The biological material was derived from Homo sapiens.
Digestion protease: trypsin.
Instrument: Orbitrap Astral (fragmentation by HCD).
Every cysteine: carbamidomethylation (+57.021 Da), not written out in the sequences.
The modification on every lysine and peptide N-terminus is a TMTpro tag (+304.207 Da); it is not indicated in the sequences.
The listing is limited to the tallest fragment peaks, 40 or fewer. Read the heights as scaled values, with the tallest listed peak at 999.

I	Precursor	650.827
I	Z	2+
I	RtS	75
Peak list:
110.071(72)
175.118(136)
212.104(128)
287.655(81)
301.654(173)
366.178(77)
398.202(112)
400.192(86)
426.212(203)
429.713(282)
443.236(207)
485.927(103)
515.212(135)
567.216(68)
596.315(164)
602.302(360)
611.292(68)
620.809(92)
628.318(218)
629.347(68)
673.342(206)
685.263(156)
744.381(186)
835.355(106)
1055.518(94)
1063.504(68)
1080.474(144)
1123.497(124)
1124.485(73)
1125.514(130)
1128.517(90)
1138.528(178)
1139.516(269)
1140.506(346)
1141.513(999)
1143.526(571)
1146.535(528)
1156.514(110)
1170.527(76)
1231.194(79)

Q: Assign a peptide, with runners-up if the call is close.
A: CHAANPNGR (prob. 0.99)

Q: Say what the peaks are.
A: y1 (175.118) | y4 (443.236) | y6 (628.318) | b2 (602.302) | b3 (673.342) | b4 (744.381) | b5^2 (429.713) | y4-NH3 (426.212) | y6-NH3 (611.292) | immonium H (110.071)

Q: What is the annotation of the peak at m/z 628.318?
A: Ion y6 is the peak at m/z 628.318: the last 6 residues (ANPNGR), charge 1+.

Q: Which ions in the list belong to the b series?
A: b2, b3, b4 and b5.

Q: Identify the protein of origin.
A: Fibrinogen beta chain (FGB, P02675), residues 437 to 445.